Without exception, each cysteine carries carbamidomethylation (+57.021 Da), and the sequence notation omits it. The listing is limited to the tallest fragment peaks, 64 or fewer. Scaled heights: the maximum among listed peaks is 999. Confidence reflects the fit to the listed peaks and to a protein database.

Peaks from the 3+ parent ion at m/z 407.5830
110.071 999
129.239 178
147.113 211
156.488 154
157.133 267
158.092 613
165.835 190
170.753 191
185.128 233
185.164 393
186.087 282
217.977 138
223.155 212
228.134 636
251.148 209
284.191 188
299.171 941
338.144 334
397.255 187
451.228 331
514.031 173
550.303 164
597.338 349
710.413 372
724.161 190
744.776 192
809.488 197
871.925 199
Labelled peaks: 110.071 imm(H), 147.113 y(1), 157.133 AI-CO internal, 158.092 NA-CO internal, 185.128 AI internal, 186.087 NA internal, 223.155 HL-CO internal, 228.134 b(2), 251.148 HL internal, 299.171 b(3), 338.144 AEH internal, 397.255 y(3), 451.228 LAEH internal, 597.338 y(5), 710.413 y(6), 809.488 y(7)
Proposed peptides:
1. INAIVLAEHLK, firm, 99%
Modified residues: none
Formula: C56H97N15O15
Calculated mass: 1219.7289 Da
Precursor error: -1.4 ppm
Intensity explained: 73%
Bonds covered: 7 of 10
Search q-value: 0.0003
Protein: Guanylate kinase (gmk, A0A9Q3LDE5)
Protein positions: 179-189
Protein's organism: Bacillus amyloliquefaciens

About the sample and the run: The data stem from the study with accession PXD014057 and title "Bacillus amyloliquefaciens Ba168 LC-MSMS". This one is from Bacillus amyloliquefaciens. Sample details: strain: Ba168 (CGMCC 6462); material: culture supernatant proteins; medium: inorganic nitrogen medium (glucose, ammonium sulfate); time: 72 h; extract: ammonium sulfate precipitate, tryptic digest. Enzyme: trypsin. Acquired on Q Exactive.